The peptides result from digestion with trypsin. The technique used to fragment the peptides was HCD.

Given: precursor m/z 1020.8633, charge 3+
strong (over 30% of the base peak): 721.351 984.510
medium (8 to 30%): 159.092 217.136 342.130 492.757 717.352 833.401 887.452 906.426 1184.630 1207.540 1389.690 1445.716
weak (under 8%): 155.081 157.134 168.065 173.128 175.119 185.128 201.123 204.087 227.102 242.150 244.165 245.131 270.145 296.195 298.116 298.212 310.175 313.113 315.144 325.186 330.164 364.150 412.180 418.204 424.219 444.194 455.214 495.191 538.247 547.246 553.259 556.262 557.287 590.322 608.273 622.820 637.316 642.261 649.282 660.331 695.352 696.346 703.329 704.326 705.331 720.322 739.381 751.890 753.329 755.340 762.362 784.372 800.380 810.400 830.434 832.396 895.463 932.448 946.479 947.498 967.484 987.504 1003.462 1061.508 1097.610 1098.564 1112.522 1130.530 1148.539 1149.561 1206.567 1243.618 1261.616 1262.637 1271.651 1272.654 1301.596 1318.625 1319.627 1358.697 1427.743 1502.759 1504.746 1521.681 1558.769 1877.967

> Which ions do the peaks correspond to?
175.12 -> y_1, 418.20 -> y_3, 547.25 -> y_4, 660.33 -> y_5, 717.35 -> y_6, 830.43 -> y_7, 887.45 -> y_8, 984.51 -> y_9, 492.76 -> y_9²⁺, 1097.61 -> y_10, 1184.63 -> y_11, 1271.65 -> y_12, 1358.70 -> y_13, 1445.72 -> y_14, 185.13 -> b_2, 298.21 -> b_3, 590.32 -> b_5, 705.33 -> b_6, 762.36 -> b_7, 833.40 -> b_8, 946.48 -> b_9, 1061.51 -> b_10, 1148.54 -> b_11, 1261.62 -> b_12, 1389.69 -> b_13, 1502.76 -> b_14, 967.48 -> y_9-NH3, 1130.53 -> b_11-H2O, 1243.62 -> b_12-H2O, 157.13 -> a_2, 155.08 -> internal-PG, 173.13 -> internal-SL-CO, 201.12 -> internal-SL, 242.15 -> internal-LQ, 325.19 -> internal-PGLG, 1272.65 -> y_12 13C

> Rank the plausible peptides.
LALYEDGALDSLQLLSSSSLPGLGLEQDR
Assignment confidence: secure
Other candidates: none close